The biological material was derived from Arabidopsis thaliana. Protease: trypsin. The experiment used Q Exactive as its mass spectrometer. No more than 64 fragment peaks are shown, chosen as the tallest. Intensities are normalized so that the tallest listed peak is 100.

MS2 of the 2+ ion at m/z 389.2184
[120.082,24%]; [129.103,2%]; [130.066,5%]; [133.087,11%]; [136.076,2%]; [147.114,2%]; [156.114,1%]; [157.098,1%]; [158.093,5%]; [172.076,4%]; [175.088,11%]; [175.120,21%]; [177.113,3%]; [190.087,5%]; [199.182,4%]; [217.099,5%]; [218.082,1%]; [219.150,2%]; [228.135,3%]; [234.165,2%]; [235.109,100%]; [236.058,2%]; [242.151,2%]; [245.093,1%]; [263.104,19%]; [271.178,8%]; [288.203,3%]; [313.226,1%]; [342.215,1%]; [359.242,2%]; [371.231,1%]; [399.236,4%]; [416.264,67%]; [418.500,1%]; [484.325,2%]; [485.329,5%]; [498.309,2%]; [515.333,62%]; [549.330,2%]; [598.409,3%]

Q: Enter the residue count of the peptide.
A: The peptide is 7 residues long.

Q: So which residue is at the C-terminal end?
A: R (arginine).

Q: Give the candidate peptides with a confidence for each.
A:
1. DFVGALR - 0.99

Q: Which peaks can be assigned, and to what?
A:
175.120 y1
288.203 y2
359.242 y3
416.264 y4
515.333 y5
263.104 b2
158.093 y1-NH3
271.178 y2-NH3
342.215 y3-NH3
399.236 y4-NH3
498.309 y5-NH3
245.093 b2-H2O
235.109 a2
129.103 VG-CO internal
157.098 VG internal
228.135 VGA internal
242.151 GAL internal
120.082 immonium F